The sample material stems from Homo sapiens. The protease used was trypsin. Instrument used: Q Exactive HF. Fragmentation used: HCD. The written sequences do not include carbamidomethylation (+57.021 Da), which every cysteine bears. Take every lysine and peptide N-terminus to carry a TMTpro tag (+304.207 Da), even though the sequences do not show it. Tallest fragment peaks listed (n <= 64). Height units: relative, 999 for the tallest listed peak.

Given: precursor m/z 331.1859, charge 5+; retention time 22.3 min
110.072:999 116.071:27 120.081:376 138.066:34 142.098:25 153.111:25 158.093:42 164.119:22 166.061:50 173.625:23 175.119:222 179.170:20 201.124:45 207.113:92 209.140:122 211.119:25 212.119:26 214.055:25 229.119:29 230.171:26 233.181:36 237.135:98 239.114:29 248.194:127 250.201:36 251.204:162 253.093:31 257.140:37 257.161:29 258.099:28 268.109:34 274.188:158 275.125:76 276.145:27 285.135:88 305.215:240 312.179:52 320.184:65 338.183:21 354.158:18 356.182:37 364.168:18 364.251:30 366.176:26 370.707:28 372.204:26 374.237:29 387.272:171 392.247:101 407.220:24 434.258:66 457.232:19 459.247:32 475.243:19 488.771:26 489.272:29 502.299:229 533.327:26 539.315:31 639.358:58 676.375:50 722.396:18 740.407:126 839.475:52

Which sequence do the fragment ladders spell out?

Precursor m/z = 331.1859, charge = 5+, neutral mass = 1650.893 Da.

y series, read from the C-terminus, beginning at water plus a proton (19.018):
y1 175.119: +156.101 = R
y2 274.188: +99.069 = V
y3 387.272: +113.084 = L/I
y4 502.299: +115.027 = D
y5 639.358: +137.059 = H
y6 740.407: +101.049 = T
y7 839.475: +99.068 = V
Gap from the last y ion to MH+: 812.43 = a stretch that the mass alone does not identify

b series read N-terminus first; origin at a proton (1.007):
b1 392.247: +391.240 = S with the terminal +304.21
b2 539.315: +147.068 = F
b3 676.375: +137.060 = H

The complement of y 839.475 lies 137.06 from b 676.375: H

The spectrum is assigned to SFHHVTHDLVR, calculated mass 1650.892 Da. The steps do not tell L from I, so the letters chosen there are not shown by the ladders.

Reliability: confident
Peak identities: H immonium at 110.072; F immonium at 120.081; y1-NH3+ at 158.093; y1+ at 175.119; VT internal at 201.124; HV-CO internal at 209.140; TH-CO internal at 211.119; DL internal at 229.119; HV internal at 237.135; TH internal at 239.114; HD internal at 253.093; FH-CO internal at 257.140; y2-NH3+ at 257.161; y2+ at 274.188; HH internal at 275.125; FH internal at 285.135; whole tag at 305.215; y5++ at 320.184; HVT internal at 338.183; a1+ at 364.251; HDL internal at 366.176; y6++ at 370.707; y3+ at 387.272; b1+ at 392.247; b4++ at 407.220; HHVT internal at 475.243; y8++ at 488.771; y8++ iso1 at 489.272; y4+ at 502.299; b2+ at 539.315; y5+ at 639.358; b3+ at 676.375; y6-H2O+ at 722.396; y6+ at 740.407; y7+ at 839.475